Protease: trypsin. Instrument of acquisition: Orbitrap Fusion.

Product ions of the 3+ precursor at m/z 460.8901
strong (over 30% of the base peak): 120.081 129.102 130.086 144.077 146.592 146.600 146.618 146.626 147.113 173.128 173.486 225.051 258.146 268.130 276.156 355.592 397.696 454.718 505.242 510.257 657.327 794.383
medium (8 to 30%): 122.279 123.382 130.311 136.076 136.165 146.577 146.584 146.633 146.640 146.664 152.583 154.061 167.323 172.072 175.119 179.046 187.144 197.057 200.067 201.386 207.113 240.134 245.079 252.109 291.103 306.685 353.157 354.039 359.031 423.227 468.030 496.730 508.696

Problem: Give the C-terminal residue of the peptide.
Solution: Lysine (K).

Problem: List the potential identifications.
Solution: NGSLTNHFSFEK [99%]

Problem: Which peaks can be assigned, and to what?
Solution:
- 120.081: F immonium
- 129.102: y(1)-H2O
- 130.086: y(1)-NH3
- 144.077: a(2)
- 147.113: y(1)
- 154.061: b(2)-H2O
- 172.072: b(2)
- 252.109: int(NH)
- 258.146: y(2)-H2O
- 276.156: y(2)
- 353.157: int(TNH)
- 397.696: y(6) 2+
- 423.227: y(3)
- 454.718: y(7) 2+
- 496.730: y(8)-NH3 2+
- 505.242: y(8) 2+
- 510.257: y(4)
- 657.327: y(5)
- 794.383: y(6)

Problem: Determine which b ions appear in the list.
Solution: b2.